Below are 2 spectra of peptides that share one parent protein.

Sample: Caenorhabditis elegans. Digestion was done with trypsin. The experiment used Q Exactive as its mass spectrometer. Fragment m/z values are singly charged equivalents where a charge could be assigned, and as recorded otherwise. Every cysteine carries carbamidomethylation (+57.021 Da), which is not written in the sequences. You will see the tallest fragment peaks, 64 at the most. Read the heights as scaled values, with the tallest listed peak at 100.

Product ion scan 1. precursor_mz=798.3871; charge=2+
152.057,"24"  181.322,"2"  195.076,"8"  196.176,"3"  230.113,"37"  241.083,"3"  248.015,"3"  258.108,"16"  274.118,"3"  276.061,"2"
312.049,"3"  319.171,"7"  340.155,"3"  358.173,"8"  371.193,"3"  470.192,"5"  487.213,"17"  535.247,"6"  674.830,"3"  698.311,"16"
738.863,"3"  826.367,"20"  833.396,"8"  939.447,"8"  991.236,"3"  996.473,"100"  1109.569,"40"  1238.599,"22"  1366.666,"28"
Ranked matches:
1. TQQEIGLQYSESGR 99%
Marked peaks: 319.171: y3 | 535.247: y5 | 698.311: y6 | 826.367: y7 | 939.447: y8 | 996.473: y9 | 1109.569: y10 | 1238.599: y11 | 1366.666: y12 | 230.113: b2 | 358.173: b3 | 487.213: b4 | 674.830: y12-H2O^2 | 738.863: y13-H2O^2 | 340.155: b3-H2O | 470.192: b4-NH3 | 258.108: internal QE | 371.193: internal QEI

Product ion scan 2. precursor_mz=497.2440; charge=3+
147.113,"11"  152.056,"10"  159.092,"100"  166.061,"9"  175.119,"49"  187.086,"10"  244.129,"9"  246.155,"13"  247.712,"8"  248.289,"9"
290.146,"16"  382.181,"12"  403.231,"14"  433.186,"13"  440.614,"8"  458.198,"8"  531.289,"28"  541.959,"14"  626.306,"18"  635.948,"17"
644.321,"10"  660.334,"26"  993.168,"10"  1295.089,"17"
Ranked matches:
1. ENRPFWEQLDR 99%
Marked peaks: 175.119: y1 | 290.146: y2 | 403.231: y3 | 531.289: y4 | 660.334: y5 | 644.321: b5 | 382.181: b3-H2O | 626.306: b5-H2O | 159.092: W immonium

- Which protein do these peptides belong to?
  Nuclear exosome regulator NRDE2 (nrde-2, G5EG51).

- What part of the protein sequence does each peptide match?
  ENRPFWEQLDR (289-299), TQQEIGLQYSESGR (1257-1270).

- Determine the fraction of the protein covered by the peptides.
  The covered part amounts to 25 of 1270 residues (2%).